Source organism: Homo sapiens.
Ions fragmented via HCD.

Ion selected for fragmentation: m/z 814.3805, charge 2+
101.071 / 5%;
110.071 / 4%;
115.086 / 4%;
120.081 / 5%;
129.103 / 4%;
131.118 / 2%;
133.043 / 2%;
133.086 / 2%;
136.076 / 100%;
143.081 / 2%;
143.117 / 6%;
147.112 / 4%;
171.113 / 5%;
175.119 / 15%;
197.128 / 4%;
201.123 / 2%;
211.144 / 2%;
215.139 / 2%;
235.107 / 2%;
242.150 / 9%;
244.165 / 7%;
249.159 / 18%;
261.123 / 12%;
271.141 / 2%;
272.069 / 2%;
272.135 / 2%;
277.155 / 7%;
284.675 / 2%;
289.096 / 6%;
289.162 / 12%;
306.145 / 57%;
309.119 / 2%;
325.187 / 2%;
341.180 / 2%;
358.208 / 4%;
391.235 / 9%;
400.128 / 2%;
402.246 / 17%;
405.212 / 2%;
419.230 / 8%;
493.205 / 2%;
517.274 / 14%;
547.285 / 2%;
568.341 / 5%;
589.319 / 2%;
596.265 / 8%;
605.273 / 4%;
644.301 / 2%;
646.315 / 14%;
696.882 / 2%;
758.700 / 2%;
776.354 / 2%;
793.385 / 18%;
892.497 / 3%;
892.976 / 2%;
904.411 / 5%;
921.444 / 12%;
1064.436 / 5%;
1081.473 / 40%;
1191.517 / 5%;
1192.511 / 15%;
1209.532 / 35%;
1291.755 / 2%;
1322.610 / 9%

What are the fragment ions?
175.119 y1 | 289.162 y2 | 402.246 y3 | 517.274 y4 | 646.315 y5 | 793.385 y6 | 921.444 y7 | 1081.473 y8 | 1209.532 y9 | 605.273 y9(2+) | 1322.610 y10 | 143.081 b2 | 306.145 b3 | 419.230 b4 | 547.285 b5 | 272.135 y2-17 | 776.354 y6-17 | 904.411 y7-17 | 1191.517 y9-18 | 1192.511 y9-17 | 596.265 y9-18(2+) | 115.086 a2 | 391.235 a4 | 235.107 int(AY) | 242.150 int(IQ) | 249.159 int(YI-28) | 277.155 int(YI) | 289.096 int(QC(+57.02)) | 405.212 int(YIQ) | 101.071 Q immonium | 120.081 F immonium | 133.043 C(cam) immonium | 136.076 Y immonium

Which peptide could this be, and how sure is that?
AAYIQC(+57.02)QFEDLNR [high, 99%]